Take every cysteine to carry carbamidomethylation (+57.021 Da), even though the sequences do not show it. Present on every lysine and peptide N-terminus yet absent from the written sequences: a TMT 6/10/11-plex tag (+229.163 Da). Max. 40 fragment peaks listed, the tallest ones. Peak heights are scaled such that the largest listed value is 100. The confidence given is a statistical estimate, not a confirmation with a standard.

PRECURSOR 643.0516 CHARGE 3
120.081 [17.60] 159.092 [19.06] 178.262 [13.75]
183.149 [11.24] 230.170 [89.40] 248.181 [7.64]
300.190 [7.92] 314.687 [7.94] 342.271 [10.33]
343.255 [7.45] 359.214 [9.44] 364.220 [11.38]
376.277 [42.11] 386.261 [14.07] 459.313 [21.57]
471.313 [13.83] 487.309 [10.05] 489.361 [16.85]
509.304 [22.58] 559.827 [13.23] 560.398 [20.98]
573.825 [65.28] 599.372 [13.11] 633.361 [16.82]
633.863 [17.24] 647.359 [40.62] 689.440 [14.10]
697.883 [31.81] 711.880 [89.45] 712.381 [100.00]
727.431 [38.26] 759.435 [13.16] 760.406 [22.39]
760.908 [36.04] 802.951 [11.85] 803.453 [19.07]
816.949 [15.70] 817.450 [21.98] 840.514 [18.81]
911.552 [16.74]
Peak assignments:
* 230.17 = cleaved tag
* 343.26 = b1
* 376.28 = y1
* 471.31 = b2
* 489.36 = y2
* 560.40 = y3
* 599.37 = b3
* 689.44 = y4
* 727.43 = b4
* 840.51 = b5
* 911.55 = b6
Putative IDs:
  LQQQLAQAQEALK (confidence 99%)
Modifications: only the fixed ones | Calculated mass: 1926.1304 Da | Bonds covered: 10 of 12 | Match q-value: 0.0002 | Order not fixed by the main ion series: Q7-Q9

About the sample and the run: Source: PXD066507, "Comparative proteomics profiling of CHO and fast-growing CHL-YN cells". Organism of origin: Cricetulus griseus. Conditions of this sample: tmt channels: CHO-K1-IgG cells, CHL-YN-IgG cells, lung tissue (triplicates); fraction: 12. Proteins were digested with trypsin. Instrument used: Orbitrap Fusion Lumos. Fragmentation used: HCD.